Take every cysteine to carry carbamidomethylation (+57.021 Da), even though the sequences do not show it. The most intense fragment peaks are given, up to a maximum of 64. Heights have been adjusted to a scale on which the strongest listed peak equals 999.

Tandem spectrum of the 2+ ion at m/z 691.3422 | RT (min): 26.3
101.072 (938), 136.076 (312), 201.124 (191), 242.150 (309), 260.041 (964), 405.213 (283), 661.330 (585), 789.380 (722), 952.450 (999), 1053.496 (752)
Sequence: ISQTYQQQYGR(+10.01)
How sure: confident, 99%
Mods: a heavy SILAC label on R11 | Theoretical neutral mass: 1380.6661 Da | Error: +2.7 ppm | Bond coverage: 7 of 10 | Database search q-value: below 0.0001 | From protein: Annexin A4 (ANXA4, P09525)
What each peak is: 101.072 [imm(Q)], 136.076 [imm(Y)], 201.124 [b2+], 242.150 [y2+], 405.213 [y3+], 661.330 [y5+], 789.380 [y6+], 952.450 [y7+], 1053.496 [y8+]

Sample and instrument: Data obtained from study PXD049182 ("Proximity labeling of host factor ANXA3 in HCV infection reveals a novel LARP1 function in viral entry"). Experimental condition: organism: Homo sapiens; hepatitis C virus; strain: Huh7.5; material: cell lysate streptavidin pull-down; extract: biotinylated proteins, streptavidin enrichment, in-gel trypsin digest. Proteins were proteolysed with trypsin. Instrument: Q Exactive, HCD.